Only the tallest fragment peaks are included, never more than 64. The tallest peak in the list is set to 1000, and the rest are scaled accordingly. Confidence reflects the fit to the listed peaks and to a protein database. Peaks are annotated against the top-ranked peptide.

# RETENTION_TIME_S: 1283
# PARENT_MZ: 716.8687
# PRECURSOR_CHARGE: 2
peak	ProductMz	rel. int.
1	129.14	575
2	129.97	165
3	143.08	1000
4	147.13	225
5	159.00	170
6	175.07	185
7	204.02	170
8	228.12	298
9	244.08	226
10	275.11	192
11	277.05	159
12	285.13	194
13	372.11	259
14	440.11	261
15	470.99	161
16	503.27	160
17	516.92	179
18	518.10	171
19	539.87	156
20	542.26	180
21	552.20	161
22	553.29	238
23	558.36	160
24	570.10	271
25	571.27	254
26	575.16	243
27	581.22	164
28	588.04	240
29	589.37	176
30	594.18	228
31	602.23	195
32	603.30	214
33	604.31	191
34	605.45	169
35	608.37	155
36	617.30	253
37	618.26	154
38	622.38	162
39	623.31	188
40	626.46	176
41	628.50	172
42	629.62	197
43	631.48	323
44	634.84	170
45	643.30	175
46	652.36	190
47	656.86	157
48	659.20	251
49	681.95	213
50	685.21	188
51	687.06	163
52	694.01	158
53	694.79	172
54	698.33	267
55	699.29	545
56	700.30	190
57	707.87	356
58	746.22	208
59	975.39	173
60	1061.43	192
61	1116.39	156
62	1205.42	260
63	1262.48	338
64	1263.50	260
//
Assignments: 147.13: y(1) +K; 275.11: y(2) +K; 617.30: y(5) +VNE; 746.22: y(6) +E; 1061.43: y(9) +SEV; 1205.42: y(11) +GS; 603.30: y(11)^2; 1262.48: y(12) +G; 631.48: y(12)^2; 228.12: b(2) +[Carbamidomethyl]-IG; 285.13: b(3) +G; 372.11: b(4) +S; 588.04: b(6) +SE; 687.06: b(7) +V; 129.14: y(1)-H2O; 570.10: b(6)-H2O; 143.08: a(1); 707.87: prec-H2O^2; 1263.50: y(12) iso1
Suggested sequence: [Carbamidomethyl]-IGGSSEVEVNEKK
Est. probability: 0.90
Other contenders: none
Chemical formula: C59H101N17O24
Calculated mass: 1431.7205 Da
Explained intensity: 40%
Precursor neutral mass: 1431.723 Da
Residues whose order the peaks leave open: S5-E6, V9-E11

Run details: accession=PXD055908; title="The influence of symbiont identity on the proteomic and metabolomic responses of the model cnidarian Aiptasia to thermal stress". Taxonomy: Exaiptasia diaphana. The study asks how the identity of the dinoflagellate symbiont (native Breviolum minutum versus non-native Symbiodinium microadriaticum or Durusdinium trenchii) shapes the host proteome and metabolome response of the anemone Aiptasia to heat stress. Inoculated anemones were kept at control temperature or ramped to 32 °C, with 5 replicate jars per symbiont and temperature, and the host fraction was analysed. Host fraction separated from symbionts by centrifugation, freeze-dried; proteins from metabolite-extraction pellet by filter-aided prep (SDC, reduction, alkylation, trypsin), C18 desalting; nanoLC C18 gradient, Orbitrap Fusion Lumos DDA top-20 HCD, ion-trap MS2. The sample: material: host tissue fraction (symbionts removed). Protease for the digest: trypsin. These are HCD spectra acquired on Orbitrap Fusion Lumos. Fragment tolerance: 0.5 m/z.